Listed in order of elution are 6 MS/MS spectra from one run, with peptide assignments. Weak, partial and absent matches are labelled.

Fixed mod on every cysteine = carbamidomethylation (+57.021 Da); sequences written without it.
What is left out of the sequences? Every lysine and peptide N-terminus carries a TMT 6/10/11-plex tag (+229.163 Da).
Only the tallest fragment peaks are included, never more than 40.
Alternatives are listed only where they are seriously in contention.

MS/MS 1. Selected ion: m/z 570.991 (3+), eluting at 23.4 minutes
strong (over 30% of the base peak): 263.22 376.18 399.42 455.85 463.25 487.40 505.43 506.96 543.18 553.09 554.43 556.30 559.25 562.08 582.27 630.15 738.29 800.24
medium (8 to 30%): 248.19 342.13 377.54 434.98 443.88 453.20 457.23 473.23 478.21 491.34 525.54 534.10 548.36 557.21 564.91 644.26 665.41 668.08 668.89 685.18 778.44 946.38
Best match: no confident match

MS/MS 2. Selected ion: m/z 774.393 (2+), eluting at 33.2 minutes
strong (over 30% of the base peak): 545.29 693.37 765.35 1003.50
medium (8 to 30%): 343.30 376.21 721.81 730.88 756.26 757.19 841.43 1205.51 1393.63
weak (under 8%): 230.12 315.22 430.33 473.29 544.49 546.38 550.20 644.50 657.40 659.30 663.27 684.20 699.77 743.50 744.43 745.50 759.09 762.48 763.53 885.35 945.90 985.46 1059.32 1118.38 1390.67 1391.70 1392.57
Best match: unassigned

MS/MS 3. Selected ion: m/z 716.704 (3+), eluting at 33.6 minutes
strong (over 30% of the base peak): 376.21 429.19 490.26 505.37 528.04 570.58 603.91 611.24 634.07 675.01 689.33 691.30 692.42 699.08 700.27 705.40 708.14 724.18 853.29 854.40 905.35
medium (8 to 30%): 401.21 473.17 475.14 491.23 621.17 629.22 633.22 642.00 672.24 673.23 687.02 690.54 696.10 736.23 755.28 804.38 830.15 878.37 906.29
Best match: TFYLVAETEEDMNK
ID confidence: favoured
Matched peaks: 376.21 [y1], 490.26 [y2], 853.29 [b5], 473.17 [y2-NH3], 755.28 [b11-H2O^2+], 830.15 [b12^2+], 621.17 [y3], 736.23 [y4]

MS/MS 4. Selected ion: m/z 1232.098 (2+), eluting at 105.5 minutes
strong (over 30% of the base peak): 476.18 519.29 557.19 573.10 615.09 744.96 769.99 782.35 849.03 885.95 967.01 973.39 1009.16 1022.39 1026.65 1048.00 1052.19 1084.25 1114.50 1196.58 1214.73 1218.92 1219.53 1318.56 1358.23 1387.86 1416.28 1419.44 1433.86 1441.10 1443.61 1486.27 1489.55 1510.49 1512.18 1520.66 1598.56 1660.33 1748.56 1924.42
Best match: no confident match

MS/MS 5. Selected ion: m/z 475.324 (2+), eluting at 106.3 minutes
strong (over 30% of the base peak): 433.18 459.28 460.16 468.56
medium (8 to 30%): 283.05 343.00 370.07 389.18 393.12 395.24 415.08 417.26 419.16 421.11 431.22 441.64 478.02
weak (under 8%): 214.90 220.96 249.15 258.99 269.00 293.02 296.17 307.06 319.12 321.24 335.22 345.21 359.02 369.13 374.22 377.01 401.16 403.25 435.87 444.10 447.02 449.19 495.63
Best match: no peptide assigned

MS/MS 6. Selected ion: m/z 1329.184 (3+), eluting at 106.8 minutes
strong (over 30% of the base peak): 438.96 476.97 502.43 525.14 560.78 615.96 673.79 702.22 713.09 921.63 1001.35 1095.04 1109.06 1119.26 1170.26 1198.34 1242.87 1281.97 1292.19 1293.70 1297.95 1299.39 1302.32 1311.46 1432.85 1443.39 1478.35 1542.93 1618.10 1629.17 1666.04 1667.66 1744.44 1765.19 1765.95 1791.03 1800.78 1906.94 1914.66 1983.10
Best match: unknown

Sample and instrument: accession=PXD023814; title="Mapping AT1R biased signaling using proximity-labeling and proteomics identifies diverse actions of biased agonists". The sample under study is from Homo sapiens. Experimental condition: material: cells (streptavidin-enriched proximity-labeled proteins); genotype: doxycycline-inducible AT1R-APEX overexpression; extract: biotin-streptavidin enrichment; method: TMT multiplexed labeling, Orbitrap. Cleavage enzyme: trypsin. Acquired with CID fragmentation. Fragment m/z values are accurate only to about 0.5.